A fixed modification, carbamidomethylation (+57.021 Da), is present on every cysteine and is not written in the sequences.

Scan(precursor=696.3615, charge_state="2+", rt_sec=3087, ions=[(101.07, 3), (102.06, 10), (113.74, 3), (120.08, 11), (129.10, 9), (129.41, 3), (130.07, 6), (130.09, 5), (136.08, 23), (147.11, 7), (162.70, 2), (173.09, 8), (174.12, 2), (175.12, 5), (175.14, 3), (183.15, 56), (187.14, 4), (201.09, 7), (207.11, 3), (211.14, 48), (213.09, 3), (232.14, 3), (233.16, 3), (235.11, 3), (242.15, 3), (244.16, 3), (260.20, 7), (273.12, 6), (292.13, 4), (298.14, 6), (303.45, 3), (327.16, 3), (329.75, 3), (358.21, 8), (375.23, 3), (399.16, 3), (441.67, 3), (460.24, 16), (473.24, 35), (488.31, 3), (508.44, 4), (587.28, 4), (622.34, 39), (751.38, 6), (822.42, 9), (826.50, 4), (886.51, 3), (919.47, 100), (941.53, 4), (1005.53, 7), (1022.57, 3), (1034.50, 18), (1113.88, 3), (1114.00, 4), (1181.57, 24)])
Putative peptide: PLFDPAEPGHVGR (good, 90%)
Modified residues: none | Elemental formula: C63H94N18O18 | Calculated mass: 1390.6993 Da | Precursor error: +6.5 ppm | Share of listed intensity explained: 72% | From protein: Long-chain-fatty-acid--AMP ligase FadD32 (fadD32, O53580) | Position in protein: 114-126 | Species: Mycobacterium tuberculosis | Order not fixed by the main ion series: P1-L2, P8-V11
Annotation: 919.47 = y9+; 183.15 = a2+; 211.14 = b2+; 622.34 = y6+; 473.24 = b4+; 1181.57 = y11+; 1034.50 = y10+; 460.24 = y9++; 120.08 = imm. F; 102.06 = imm. E; 822.42 = y8+; 173.09 = int(AE-CO); 358.21 = b3+; 201.09 = int(AE); 751.38 = y7+; 298.14 = int(PAE); 175.12 = y1+; 232.14 = y2+; 213.09 = int(DP)

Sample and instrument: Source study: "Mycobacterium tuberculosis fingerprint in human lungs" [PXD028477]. The study covers Homo sapiens and Mycobacterium tuberculosis H37Rv. Experimental condition: material: exhaled breath condensate; extract: total protein, trypsin digest. Protease: trypsin. Instrument of acquisition: Q Exactive HF-X.